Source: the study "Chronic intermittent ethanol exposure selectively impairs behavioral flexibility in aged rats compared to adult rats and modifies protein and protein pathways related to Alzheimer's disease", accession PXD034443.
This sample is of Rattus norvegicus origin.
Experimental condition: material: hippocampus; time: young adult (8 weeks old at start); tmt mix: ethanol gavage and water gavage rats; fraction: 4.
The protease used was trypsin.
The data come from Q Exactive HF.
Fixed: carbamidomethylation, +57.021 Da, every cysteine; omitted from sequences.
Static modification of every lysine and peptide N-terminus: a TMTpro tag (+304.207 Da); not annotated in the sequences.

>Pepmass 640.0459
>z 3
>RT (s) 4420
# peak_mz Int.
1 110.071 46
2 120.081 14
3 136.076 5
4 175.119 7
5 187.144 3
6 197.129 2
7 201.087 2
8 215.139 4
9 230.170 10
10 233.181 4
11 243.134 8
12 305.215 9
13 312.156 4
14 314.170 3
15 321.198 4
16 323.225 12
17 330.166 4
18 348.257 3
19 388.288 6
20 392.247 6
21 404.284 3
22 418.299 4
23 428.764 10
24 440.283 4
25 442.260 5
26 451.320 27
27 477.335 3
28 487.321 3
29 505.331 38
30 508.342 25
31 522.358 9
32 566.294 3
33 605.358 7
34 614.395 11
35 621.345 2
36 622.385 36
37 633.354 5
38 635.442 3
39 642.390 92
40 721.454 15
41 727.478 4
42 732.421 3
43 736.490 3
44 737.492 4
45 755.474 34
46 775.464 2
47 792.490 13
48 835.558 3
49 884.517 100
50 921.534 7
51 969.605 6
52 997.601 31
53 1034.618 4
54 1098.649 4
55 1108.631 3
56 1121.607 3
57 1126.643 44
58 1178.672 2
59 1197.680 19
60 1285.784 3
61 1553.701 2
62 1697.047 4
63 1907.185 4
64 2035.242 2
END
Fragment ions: 451.320 y1 +K | 508.342 y2 +G | 622.385 y3 +N | 721.454 y4 +V | 792.490 y5 +A | 921.534 y6 +E | 1034.618 y7 +L | 392.247 b1 +S | 505.331 b2 +L | 642.390 b3 +H | 755.474 b4 +L | 884.517 b5 +E | 997.601 b6 +L | 1126.643 b7 +E | 1197.680 b8 +A | 605.358 y3-NH3 | 775.464 y5-NH3 | 487.321 b2-H2O | 1108.631 b7-H2O | 477.335 a2 | 614.395 a3 | 727.478 a4 | 969.605 a6 | 1098.649 a7 | 201.087 internal EA | 215.139 internal LE-CO | 243.134 internal LE | 314.170 internal LEA | 110.071 Imm-H | 305.215 whole tag
Sequence: SLHLELEAVNGK (prob. 99%)
Modified residues: only the fixed ones
Monoisotopic mass: 1917.1181 Da
Mass error: -1.1 ppm
Matched intensity: 80%
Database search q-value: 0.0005
Residues the ladder does not order: none